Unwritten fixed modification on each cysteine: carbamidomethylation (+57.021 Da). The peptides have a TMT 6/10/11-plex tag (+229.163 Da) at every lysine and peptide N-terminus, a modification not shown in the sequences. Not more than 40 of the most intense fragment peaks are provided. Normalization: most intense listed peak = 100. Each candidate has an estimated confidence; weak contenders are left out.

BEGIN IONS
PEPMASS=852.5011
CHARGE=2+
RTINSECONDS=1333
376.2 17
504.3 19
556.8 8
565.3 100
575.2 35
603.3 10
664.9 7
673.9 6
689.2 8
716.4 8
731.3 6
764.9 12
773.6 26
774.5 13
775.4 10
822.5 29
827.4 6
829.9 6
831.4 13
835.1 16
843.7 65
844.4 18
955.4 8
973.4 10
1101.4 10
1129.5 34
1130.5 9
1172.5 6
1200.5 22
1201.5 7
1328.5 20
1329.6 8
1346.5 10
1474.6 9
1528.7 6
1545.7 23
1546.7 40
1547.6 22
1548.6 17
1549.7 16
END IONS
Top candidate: MVDREQLVQK
Assignment confidence: high, 99%
Modifications: only the fixed ones; Backbone bonds with an ion: 7 of 9; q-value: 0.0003; Protein: 14-3-3 protein gamma (YWHAG, P61981); Location: 1-10; Species: Homo sapiens
Peak identities:
y1	376.2
y2	504.3
y3	603.3
y4	716.4
y5	844.4
y6	973.4
y7	1129.5
y7++	565.3
b3	575.2
b4	731.3
b7	1101.4
b8	1200.5
b9	1328.5
b9++	664.9
y5-NH3	827.4
y6-H2O	955.4
a8	1172.5
precursor-H2O++	843.7
y7 isotope	1130.5
b8 isotope	1201.5
b9 isotope	1329.6

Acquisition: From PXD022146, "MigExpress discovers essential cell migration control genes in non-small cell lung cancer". Source species: Homo sapiens. Sample conditions: material: cultured cells (cell lysate); medium: RPMI with 10% FBS. Peptides were generated by digestion with trypsin. Tandem mass spectra were obtained on Orbitrap Fusion Lumos by means of CID fragmentation. MS2 resolution: low (0.5 m/z tolerance).